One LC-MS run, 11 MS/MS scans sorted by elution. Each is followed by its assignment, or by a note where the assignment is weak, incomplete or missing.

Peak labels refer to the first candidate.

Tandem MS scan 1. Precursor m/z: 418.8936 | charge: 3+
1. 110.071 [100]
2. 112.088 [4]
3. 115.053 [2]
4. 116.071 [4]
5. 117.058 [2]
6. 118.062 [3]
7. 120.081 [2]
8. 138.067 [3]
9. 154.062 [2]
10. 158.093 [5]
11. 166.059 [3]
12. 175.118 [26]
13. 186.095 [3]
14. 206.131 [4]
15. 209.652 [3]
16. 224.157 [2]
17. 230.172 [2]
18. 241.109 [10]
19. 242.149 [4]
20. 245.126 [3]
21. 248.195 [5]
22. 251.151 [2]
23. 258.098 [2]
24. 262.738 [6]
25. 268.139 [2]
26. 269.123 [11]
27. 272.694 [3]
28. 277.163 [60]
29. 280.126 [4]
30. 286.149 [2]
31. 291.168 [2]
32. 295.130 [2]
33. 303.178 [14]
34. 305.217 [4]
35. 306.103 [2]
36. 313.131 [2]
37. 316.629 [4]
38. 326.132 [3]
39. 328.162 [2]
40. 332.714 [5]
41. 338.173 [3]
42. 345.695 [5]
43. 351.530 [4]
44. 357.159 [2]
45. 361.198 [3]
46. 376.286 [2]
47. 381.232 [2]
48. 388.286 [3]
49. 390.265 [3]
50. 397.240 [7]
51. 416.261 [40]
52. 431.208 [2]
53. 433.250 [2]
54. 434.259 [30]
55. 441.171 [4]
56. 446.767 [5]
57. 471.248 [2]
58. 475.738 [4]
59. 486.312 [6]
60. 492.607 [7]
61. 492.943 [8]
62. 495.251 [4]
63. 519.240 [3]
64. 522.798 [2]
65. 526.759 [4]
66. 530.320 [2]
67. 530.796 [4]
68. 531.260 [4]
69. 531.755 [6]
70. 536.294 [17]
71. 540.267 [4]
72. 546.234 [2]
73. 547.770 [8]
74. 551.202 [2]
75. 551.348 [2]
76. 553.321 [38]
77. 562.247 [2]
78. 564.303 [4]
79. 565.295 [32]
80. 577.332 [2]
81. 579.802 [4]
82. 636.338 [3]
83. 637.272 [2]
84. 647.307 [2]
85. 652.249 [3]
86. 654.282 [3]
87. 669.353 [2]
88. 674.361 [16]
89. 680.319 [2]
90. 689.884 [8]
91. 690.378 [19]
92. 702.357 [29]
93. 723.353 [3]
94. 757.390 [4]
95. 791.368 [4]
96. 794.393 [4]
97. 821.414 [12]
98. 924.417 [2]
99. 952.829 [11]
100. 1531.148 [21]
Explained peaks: immonium H 110.071, immonium R-NH3 112.088, y1-NH3+ 158.093, y1+ 175.118, internal LQ 242.149, internal HL 251.151, y4++ 277.163, y2-NH3+ 286.149, y2+ 303.178, y5++ 345.695, y3+ 416.261, b1+ 434.259, y4-NH3+ 536.294, y4+ 553.321, b2+ 565.295, a3+ 674.361, y5+ 690.378, b3+ 702.357, y6+ 821.414
Top hit: [+304.2071]-EMHHLQR (0.90)

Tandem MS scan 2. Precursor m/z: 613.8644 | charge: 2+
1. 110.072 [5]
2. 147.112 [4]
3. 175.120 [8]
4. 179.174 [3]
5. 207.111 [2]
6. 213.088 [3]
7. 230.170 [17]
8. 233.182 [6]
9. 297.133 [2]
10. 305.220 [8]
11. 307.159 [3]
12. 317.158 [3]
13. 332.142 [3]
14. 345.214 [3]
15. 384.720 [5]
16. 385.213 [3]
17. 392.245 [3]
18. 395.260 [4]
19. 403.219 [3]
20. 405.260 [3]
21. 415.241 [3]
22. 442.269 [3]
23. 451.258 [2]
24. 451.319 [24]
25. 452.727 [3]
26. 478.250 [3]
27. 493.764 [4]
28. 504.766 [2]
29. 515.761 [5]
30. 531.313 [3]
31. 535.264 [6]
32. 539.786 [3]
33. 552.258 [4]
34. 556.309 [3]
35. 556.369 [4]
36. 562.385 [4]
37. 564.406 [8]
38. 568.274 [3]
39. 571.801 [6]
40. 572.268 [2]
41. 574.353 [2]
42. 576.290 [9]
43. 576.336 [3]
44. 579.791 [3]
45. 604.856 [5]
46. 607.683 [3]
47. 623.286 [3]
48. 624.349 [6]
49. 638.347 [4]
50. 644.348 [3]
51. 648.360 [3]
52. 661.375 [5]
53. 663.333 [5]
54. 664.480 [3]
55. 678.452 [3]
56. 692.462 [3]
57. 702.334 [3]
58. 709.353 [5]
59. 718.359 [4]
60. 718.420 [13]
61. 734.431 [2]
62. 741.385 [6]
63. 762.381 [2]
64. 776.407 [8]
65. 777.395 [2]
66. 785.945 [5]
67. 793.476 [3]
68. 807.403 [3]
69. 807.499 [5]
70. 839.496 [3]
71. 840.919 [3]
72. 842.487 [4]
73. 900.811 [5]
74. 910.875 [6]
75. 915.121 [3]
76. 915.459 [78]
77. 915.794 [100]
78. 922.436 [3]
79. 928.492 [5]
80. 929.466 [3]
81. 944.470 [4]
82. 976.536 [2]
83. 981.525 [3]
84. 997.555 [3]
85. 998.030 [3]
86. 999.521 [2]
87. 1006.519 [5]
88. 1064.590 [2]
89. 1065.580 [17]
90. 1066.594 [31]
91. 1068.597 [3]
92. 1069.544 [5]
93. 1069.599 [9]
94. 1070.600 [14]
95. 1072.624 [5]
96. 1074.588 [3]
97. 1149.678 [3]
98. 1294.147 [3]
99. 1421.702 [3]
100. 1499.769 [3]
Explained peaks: no ion series assigned
Top hit: unassigned

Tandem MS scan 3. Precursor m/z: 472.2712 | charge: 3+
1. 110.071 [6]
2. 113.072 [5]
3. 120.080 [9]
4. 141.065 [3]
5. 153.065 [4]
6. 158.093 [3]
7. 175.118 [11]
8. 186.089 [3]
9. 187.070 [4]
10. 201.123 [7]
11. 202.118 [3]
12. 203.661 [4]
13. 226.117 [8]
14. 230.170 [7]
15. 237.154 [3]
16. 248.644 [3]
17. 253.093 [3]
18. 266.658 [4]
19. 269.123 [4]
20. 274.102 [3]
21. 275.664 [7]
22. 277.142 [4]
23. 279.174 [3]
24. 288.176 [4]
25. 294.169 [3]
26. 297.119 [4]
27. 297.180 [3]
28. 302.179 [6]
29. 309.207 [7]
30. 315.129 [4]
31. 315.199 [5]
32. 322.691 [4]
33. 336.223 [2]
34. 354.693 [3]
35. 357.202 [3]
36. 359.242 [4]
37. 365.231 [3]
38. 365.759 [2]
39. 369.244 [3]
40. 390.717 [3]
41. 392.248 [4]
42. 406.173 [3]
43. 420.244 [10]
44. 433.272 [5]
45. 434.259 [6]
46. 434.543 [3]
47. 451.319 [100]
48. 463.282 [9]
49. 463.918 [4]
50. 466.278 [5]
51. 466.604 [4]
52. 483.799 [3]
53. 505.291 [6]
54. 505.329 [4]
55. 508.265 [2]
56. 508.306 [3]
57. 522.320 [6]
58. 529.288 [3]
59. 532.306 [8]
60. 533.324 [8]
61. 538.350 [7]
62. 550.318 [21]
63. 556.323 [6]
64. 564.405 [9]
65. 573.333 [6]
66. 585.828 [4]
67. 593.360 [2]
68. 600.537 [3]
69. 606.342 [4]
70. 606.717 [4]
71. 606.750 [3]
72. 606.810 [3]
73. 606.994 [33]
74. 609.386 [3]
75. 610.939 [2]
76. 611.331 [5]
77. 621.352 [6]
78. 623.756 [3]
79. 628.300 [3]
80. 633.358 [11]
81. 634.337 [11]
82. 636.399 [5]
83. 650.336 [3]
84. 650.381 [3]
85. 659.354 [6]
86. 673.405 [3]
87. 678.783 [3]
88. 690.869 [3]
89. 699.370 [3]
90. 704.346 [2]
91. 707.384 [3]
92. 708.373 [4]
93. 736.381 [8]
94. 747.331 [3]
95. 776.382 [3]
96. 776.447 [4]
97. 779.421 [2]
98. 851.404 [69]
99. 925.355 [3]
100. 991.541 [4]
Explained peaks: internal SAD 274.102, b1+ 392.248, y1+ 451.319, b2+ 463.282, parent-NH3+++ 466.604, a3+ 522.320, b3-H2O+ 532.306, b3+ 550.318, y2+ 564.405, a4+ 593.360, b4+ 621.352, b5+ 736.381, y4-H2O+ 776.447, b6+ 851.404
Top hit: [+304.2071]-SASADDIK[+304.2071] (0.95)

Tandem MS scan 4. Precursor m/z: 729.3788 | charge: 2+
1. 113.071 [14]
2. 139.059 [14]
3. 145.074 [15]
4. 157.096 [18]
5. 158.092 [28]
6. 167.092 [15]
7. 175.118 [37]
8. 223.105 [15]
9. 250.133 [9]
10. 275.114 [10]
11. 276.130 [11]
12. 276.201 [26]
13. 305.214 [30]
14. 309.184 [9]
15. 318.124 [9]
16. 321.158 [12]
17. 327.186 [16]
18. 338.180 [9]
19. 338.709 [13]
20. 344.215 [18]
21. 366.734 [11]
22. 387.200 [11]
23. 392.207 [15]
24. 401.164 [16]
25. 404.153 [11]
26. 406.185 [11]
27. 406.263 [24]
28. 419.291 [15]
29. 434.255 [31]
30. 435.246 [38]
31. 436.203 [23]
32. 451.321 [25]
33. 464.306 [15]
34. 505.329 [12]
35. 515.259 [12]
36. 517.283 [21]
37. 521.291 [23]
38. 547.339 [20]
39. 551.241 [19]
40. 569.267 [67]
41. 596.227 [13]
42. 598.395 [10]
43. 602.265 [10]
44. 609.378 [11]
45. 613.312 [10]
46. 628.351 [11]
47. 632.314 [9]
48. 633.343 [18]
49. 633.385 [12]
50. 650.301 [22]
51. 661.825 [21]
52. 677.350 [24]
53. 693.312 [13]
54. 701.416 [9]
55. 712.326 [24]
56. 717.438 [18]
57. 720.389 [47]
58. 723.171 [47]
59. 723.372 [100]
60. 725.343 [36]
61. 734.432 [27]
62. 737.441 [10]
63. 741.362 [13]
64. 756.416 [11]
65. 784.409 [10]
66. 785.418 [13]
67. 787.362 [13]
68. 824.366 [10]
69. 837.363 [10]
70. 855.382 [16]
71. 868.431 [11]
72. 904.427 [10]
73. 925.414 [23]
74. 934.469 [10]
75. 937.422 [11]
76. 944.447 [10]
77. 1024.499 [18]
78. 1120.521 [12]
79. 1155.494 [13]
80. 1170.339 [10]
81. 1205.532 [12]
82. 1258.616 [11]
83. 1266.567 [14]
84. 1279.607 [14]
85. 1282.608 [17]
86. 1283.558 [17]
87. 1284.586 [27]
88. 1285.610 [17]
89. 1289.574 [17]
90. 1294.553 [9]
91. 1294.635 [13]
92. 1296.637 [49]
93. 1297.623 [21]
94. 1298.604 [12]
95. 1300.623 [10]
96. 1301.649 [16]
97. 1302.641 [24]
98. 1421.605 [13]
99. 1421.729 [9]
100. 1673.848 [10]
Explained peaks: y1-NH3+ 158.092, y1+ 175.118, y5-H2O++ 276.130, whole tag 305.214, y2-NH3+ 321.158, y2+ 338.180, a1+ 406.263, b1+ 434.255, b2+ 547.339, y5+ 569.267, b4+ 717.438, y8-NH3+ 837.363, y10+ 1024.499
Top hit: [+304.2071]-ELGLGDSGSYR (0.75) or anything else (0.25)

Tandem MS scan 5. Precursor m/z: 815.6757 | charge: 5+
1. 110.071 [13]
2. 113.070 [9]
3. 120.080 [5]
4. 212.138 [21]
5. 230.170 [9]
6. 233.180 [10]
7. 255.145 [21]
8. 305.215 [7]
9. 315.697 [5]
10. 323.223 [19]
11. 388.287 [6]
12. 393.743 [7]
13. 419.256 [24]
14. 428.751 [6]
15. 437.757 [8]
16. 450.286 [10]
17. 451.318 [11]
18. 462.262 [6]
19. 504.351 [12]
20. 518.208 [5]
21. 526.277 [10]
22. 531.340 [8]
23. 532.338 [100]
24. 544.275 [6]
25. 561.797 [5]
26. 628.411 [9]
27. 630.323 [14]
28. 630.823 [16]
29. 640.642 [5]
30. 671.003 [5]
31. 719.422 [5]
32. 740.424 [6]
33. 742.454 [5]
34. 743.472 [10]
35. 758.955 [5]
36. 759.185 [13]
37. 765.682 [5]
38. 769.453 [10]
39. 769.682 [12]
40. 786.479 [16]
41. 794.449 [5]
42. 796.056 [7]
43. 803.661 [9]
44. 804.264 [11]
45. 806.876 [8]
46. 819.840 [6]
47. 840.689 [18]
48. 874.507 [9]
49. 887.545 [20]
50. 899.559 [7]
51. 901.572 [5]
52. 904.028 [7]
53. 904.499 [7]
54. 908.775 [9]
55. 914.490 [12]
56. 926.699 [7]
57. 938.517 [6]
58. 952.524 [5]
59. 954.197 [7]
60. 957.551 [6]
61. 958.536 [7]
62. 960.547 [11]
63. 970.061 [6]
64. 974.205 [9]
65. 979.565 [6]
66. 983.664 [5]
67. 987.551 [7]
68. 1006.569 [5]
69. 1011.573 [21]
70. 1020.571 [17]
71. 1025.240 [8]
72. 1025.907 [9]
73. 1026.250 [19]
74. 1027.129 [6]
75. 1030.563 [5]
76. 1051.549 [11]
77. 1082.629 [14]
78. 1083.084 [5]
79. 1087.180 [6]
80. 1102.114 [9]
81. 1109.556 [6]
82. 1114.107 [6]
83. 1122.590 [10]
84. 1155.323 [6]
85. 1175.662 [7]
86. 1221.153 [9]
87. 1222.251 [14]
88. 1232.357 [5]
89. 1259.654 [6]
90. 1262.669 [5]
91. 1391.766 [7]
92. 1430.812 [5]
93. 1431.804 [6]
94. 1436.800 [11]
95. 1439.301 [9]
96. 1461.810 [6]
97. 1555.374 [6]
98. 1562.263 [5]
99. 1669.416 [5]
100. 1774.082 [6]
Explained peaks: no ion series assigned
Top hit: no peptide assigned

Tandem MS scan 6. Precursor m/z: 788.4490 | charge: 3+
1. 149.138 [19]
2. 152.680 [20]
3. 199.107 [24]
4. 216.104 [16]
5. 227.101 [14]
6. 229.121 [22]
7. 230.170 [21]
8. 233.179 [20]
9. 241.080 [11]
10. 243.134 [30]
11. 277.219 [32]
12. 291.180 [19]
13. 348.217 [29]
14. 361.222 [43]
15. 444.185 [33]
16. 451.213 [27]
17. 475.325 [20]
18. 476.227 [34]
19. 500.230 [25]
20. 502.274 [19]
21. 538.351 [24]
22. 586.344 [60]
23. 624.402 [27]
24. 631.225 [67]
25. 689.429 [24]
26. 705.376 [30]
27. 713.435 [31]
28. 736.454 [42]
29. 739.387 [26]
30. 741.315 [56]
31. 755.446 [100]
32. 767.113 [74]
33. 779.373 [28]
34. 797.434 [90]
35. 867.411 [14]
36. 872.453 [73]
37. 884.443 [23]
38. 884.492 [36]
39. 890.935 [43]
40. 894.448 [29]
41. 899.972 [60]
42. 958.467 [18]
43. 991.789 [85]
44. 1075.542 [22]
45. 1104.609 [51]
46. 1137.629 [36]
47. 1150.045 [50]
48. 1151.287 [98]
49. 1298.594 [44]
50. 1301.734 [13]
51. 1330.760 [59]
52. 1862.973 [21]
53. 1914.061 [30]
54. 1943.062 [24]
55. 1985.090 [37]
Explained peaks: no ion series assigned
Top hit: unassigned

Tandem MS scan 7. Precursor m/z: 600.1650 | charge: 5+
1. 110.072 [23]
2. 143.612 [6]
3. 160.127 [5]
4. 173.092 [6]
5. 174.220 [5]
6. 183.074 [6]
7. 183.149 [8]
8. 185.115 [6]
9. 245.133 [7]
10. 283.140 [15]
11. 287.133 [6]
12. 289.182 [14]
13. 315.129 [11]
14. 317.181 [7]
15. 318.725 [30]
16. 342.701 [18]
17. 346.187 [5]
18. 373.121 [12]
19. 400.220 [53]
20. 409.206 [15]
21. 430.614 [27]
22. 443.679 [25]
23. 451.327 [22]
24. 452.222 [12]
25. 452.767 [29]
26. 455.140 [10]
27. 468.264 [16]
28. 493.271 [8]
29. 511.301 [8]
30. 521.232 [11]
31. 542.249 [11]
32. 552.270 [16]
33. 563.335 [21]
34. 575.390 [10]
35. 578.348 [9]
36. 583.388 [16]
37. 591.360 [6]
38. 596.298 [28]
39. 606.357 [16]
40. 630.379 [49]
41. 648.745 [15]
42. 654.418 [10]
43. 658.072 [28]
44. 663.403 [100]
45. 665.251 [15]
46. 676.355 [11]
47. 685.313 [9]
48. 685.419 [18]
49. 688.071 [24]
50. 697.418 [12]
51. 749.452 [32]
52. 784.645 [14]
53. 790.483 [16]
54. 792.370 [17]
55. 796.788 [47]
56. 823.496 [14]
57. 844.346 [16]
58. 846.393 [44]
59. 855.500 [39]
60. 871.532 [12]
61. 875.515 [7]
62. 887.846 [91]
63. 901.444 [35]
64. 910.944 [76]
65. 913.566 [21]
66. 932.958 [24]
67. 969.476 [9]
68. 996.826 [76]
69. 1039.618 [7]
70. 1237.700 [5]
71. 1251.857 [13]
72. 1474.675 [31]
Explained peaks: no ion series assigned
Top hit: no reliable match

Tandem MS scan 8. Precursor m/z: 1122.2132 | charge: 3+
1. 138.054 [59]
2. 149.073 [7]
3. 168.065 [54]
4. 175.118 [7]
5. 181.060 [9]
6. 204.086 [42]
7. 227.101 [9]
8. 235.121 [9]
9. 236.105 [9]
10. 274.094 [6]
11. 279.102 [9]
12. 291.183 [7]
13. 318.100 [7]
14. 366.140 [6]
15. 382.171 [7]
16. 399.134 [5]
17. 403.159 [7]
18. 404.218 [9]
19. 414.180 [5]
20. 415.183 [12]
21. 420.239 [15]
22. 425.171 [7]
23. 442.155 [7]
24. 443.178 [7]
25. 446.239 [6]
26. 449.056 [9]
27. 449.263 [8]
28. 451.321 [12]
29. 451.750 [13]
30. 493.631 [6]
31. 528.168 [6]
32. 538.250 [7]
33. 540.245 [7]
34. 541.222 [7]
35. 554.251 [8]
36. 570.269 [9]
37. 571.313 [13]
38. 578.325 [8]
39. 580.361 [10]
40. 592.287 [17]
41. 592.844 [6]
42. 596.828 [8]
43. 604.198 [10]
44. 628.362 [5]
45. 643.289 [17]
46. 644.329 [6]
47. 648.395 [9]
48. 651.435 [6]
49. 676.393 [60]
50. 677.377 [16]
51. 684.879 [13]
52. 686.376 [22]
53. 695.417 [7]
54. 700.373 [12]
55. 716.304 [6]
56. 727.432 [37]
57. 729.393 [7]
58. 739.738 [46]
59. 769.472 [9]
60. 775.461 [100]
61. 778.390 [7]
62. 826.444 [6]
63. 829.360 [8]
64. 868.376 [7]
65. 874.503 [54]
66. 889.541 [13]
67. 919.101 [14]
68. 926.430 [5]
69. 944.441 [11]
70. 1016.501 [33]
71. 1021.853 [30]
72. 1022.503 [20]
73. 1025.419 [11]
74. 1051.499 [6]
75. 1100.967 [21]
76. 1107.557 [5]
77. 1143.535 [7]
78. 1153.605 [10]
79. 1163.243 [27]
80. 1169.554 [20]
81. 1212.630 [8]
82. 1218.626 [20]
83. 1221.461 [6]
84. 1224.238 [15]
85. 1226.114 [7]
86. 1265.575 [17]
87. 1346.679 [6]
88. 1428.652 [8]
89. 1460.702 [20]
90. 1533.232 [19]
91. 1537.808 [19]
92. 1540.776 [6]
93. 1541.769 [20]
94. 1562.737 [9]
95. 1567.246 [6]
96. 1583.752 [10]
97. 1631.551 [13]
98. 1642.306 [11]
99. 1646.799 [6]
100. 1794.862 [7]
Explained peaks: internal PESE 443.178, y1+ 451.321, y2+ 580.361, internal PESEIS 643.289, a4+ 648.395, b4+ 676.393, y3+ 727.432, b5+ 775.461, y4+ 874.503, y6-NH3+ 1107.557, y10+ 1583.752
Top hit: [+304.2071]-GNTVVPESEISNSYEDQSSYFFEK[+304.2071] (0.85) or anything else (0.15)

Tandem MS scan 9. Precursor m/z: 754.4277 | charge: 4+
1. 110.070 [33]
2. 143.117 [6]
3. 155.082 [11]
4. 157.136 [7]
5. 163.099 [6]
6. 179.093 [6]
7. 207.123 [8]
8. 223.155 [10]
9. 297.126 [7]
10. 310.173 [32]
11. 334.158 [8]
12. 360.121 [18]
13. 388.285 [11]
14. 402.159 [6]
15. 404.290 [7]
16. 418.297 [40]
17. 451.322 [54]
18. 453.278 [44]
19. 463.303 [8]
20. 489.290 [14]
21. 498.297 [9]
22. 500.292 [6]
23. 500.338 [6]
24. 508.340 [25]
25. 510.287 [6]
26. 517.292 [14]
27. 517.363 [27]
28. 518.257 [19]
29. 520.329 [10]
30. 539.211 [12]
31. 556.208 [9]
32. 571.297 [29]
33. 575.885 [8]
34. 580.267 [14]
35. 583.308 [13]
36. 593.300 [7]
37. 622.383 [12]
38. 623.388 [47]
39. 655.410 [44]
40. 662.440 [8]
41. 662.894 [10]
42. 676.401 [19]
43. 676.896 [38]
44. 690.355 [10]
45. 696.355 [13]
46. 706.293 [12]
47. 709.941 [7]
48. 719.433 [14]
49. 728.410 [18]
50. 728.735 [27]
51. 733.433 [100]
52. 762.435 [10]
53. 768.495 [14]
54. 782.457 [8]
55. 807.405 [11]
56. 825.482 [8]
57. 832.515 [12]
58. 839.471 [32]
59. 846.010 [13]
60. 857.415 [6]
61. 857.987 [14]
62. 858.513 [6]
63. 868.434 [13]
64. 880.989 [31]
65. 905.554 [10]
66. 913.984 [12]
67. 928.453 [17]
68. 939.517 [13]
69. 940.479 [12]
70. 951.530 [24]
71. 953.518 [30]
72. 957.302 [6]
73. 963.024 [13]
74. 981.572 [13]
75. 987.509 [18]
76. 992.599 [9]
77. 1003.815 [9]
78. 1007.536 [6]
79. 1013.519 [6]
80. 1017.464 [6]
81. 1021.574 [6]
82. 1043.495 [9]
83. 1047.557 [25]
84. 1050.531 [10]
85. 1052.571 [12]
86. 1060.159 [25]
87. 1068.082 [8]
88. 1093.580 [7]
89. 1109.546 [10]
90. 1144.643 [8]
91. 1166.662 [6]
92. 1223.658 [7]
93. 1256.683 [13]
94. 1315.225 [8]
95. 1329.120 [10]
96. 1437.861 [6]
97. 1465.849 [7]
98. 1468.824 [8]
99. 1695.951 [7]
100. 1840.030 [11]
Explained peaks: no ion series assigned
Top hit: no confident match

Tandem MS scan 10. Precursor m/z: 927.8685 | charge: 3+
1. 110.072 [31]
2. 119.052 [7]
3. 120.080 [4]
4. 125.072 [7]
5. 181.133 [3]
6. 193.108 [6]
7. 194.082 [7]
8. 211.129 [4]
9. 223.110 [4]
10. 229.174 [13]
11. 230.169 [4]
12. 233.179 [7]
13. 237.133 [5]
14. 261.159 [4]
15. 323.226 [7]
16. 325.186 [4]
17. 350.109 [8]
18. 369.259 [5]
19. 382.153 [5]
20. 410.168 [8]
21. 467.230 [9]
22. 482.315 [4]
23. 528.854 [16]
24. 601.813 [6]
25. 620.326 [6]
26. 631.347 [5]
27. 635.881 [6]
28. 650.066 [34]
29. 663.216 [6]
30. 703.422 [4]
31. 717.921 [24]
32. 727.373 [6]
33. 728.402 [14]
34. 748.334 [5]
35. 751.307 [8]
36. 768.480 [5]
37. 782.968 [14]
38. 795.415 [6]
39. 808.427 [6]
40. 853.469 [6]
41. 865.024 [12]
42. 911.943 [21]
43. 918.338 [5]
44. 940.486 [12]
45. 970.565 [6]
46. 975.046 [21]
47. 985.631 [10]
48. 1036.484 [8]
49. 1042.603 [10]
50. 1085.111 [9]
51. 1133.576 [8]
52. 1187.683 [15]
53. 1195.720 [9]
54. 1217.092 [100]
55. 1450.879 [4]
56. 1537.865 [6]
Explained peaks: no ion series assigned
Top hit: not identified

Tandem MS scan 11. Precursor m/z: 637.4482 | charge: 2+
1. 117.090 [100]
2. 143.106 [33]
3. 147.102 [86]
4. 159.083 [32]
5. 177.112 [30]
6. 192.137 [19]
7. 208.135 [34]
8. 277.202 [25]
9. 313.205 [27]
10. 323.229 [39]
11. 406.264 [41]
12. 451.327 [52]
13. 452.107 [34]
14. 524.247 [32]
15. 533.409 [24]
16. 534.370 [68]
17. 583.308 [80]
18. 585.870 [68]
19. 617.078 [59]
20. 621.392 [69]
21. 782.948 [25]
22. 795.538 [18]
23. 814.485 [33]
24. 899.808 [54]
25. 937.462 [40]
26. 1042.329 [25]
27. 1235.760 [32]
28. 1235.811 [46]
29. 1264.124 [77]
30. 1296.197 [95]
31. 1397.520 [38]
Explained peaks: no ion series assigned
Top hit: no peptide assigned

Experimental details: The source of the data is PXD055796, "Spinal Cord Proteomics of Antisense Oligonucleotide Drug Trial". The biological material was derived from Homo sapiens. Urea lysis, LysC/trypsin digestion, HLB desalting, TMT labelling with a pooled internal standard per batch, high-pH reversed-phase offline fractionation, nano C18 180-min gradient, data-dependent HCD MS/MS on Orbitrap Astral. Sample conditions: run type: fraction series; material: spinal cord tissue; extract: high-pH reversed-phase peptide fraction; fraction: 58. Digestion protease: trypsin. Data were collected with HCD fragmentation on Orbitrap Astral.